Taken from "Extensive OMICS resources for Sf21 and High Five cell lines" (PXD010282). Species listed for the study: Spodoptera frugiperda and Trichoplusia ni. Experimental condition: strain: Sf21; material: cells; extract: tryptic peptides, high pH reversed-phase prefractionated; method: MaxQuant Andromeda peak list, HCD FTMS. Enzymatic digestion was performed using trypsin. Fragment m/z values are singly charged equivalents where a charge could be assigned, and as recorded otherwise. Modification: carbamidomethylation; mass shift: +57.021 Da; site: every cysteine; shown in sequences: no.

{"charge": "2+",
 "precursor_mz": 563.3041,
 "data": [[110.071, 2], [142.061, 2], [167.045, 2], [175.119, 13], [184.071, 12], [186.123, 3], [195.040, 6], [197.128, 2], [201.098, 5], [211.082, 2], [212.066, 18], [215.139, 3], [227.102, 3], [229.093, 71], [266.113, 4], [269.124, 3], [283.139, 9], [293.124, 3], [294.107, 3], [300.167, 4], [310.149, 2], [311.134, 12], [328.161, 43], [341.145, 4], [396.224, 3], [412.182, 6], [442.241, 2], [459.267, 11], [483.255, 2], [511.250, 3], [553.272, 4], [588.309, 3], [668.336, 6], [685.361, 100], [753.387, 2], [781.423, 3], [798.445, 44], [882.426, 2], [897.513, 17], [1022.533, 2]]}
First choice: NNVLPENAVR (near certain)
Molecular formula: C47H80N16O16
Calculated mass: 1124.5938 Da
Measured neutral mass: 1124.594 Da
Order not shown by the fragments: N7-V9
Fragment ions: 685.361 = y6, 229.093 = b2, 798.445 = y7, 328.161 = b3, 212.066 = b2-NH3, 897.513 = y8, 175.119 = y1, 311.134 = b3-NH3, 459.267 = y4, 412.182 = internal-PENA, 668.336 = y6-NH3, 201.098 = a2, 300.167 = a3, 341.145 = internal-PEN, 588.309 = y5, 781.423 = y7-NH3, 511.250 = internal-PENAV, 227.102 = internal-PE, 442.241 = y4-NH3, 310.149 = b3-H2O, 211.082 = b2-H2O